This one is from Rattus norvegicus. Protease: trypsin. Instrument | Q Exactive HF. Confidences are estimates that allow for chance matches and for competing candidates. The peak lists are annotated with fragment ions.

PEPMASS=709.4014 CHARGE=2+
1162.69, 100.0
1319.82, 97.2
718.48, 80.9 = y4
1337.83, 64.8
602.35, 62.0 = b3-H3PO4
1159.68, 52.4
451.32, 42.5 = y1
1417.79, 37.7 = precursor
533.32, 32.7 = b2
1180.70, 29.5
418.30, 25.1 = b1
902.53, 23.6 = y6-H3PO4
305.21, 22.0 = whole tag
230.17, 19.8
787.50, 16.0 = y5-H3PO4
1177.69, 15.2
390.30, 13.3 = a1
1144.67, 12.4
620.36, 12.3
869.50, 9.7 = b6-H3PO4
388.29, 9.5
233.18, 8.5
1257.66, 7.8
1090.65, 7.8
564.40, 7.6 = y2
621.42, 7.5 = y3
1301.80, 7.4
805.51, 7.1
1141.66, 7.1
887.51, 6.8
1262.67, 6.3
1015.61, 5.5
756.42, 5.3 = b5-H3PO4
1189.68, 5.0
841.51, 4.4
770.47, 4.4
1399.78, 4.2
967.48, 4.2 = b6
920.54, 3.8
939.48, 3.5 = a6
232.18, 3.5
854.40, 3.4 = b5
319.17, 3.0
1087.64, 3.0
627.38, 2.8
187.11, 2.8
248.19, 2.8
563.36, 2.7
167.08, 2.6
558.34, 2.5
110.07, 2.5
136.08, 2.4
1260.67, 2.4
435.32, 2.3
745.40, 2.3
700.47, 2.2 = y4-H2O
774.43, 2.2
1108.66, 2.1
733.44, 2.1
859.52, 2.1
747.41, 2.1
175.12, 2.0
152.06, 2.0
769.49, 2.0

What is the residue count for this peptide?
Peptide length = 7 residues.

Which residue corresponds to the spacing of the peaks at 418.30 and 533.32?
The gap equals 115.02 and corresponds to aspartate (D), which has a residue mass of 115.03.

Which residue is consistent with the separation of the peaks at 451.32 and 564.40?
The step is 113.08; leucine or isoleucine (L/I) has residue mass 113.08 and matches it.

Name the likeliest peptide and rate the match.
[TMTpro]-IDS[Phospho]PGLK[TMTpro] (confidence 0.99)

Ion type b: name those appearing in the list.
b1, b2, b5 and b6.

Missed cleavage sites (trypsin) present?
Missed cleavages: none.

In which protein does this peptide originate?
Tight junction protein ZO-1 (Tjp1, A0A0G2K2P5), residues 910 to 916.